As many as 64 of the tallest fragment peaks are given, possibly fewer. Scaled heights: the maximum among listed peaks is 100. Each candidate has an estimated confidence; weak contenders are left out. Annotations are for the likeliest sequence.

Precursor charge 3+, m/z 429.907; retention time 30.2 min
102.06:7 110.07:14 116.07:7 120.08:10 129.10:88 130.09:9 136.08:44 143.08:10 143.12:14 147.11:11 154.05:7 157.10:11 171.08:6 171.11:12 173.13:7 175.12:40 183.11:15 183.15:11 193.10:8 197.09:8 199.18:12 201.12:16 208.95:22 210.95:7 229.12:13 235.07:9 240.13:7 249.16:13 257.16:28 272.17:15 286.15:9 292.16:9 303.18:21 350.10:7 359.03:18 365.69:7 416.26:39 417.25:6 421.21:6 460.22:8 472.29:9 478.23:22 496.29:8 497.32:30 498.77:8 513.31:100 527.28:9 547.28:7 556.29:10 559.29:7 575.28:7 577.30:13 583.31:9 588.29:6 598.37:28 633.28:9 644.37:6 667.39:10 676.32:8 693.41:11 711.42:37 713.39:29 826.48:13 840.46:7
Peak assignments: y1 at 175.12; y2 at 303.18; y3 at 416.26; y4 at 513.31; y4^2 at 257.16; y6 at 711.42; y7 at 840.46; b2 at 157.10; b5 at 577.30; y2-17 at 286.15; y4-17 at 496.29; y6-18 at 693.41; b5-18 at 559.29; a2 at 129.10; a3 at 292.16; internal-YKE at 421.21; internal-GYKE at 478.23; E immonium at 102.06; Y immonium at 136.08
Call: VGYKEPTPIQR (prob. 99%)
PTMs: none
Intensity explained: 50%
Bond coverage: 7 of 10
Measured neutral mass: 1286.699 Da
Order not shown by the fragments: V1-G2, Y3-K4, P6-T7

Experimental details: The biological material was derived from Drosophila melanogaster. Proteins were digested with trypsin. Recorded with HCD fragmentation (instrument: Q Exactive).